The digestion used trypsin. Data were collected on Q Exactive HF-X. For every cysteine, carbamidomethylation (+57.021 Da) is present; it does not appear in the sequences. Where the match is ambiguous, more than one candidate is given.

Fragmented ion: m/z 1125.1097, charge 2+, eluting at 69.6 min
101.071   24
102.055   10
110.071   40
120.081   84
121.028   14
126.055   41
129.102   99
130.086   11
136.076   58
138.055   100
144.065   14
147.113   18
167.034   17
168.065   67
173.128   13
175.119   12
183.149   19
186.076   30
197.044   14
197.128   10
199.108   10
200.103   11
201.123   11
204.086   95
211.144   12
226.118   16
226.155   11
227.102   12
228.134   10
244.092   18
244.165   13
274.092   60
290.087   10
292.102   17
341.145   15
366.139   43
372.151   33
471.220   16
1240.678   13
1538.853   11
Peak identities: 147.113 is y1 | 244.092 is b2 | 372.151 is b3 | 471.220 is b4 | 129.102 is y1-18 | 130.086 is y1-17 | 101.071 is Imm-Q | 102.055 is Imm-E | 120.081 is Imm-F | 136.076 is Imm-Y
Likeliest peptide: NEQVQIQAVLYNFLQQSVK, 0.50
Neutral mass: 2248.205 Da